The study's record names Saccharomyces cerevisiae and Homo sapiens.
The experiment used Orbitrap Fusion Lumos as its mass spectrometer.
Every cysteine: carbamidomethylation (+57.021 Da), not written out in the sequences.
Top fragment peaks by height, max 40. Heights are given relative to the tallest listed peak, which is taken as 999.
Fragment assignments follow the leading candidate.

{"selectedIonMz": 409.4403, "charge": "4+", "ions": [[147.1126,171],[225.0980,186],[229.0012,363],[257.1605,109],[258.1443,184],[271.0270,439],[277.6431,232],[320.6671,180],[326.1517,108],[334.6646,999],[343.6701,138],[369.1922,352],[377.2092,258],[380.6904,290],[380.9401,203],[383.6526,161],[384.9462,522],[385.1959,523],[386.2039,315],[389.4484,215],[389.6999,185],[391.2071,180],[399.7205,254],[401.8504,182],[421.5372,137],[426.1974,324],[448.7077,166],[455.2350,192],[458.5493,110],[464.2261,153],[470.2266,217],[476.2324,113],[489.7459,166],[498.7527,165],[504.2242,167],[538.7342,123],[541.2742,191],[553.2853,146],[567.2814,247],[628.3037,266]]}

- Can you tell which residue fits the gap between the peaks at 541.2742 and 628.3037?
  The interval measures 87.0295 and matches serine (S), residue mass 87.0320.

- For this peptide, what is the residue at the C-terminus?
  K = lysine.

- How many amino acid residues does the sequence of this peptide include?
  The peptide has 13 residues.

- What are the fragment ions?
  y1 +K at 147.1126 | y4 +HEQ at 541.2742 | y5 +S at 628.3037 | b6(2+) at 383.6526 | b8(2+) +LQ at 504.2242 | y2-H2O at 257.1605 | y2-NH3 at 258.1443 | y3-H2O at 386.2039 | b5-H3PO4(2+) at 277.6431 | b6-H3PO4(2+) at 334.6646 | b7-H3PO4(2+) at 391.2071 | b8-H3PO4(2+) at 455.2350 | b9-H3PO4(2+) at 498.7527 | b9-H2O(2+) at 538.7342 | b10-H3PO4(2+) at 567.2814 | parent-H3PO4(4+) at 384.9462 | int. SH at 225.0980 | parent-H3PO4(4+) iso1 at 385.1959

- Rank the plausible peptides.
  1. DRRGS[+79.9663]NLQSHEQK - secure

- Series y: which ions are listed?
  y1, y4 and y5.

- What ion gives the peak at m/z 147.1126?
  m/z 147.1126, ion y1, the last residue (K), charge 1+.